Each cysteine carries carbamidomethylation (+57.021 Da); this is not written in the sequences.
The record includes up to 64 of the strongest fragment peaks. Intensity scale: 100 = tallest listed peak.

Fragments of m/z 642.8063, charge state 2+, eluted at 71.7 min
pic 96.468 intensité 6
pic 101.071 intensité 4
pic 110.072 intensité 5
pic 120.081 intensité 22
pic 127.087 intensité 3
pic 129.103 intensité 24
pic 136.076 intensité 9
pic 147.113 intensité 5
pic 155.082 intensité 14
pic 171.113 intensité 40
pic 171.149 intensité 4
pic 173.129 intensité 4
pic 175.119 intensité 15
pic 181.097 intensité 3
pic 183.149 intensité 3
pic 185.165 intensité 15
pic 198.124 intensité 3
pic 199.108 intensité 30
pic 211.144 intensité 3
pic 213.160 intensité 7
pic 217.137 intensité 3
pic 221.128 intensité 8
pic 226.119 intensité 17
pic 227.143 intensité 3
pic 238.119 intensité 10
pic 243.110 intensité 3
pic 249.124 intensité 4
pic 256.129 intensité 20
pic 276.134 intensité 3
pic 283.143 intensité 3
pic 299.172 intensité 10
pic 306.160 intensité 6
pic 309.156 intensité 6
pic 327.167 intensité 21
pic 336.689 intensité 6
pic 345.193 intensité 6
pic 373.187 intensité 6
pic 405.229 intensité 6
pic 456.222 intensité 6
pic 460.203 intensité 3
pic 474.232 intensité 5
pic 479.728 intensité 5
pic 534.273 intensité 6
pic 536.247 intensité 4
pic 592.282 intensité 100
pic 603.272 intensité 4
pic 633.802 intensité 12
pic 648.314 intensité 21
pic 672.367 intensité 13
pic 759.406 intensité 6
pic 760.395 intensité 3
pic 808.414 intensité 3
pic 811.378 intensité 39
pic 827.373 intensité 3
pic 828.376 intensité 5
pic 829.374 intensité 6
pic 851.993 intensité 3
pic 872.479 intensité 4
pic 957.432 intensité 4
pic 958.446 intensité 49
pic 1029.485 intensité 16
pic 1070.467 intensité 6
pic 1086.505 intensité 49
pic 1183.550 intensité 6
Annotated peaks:
mz,ion
120.081,F immonium
127.087,int(PG-CO)
136.076,Y immonium
155.082,int(PG)
171.113,a2+
175.119,y1+
181.097,b2-H2O+
199.108,b2+
226.119,int(PGA)
238.119,b3-H2O+
256.129,b3+
276.134,int(GAF)
299.172,a4+
306.160,y2+
309.156,b4-H2O+
327.167,b4+
373.187,int(PGAF)
405.229,y3+
456.222,b5-H2O+
474.232,b5+
479.728,y7++
534.273,y4+
592.282,y10++
633.802,parent-H2O++
648.314,y5+
811.378,y6+
958.446,y7+
1029.485,y8+
1086.505,y9+
1183.550,y10+
Assignment: TPGAFYNEVMR
ID confidence: 0.99
Alternative assignments: none
Mods: none
Elemental formula: C57H85N15O17S
Calculated mass: 1283.5969 Da
Precursor mass error: +0.9 ppm
Share of listed intensity explained: 75%
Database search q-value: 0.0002
Protein match: Signal recognition particle subunit SRP72 (WBGene00107364, A0A2A6CCP2)
Taxon: Pristionchus pacificus

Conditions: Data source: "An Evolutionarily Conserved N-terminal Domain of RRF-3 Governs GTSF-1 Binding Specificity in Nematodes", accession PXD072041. The study's record names Caenorhabditis briggsae and Pristionchus pacificus. The digestion used trypsin. Acquired on Q Exactive Plus with HCD.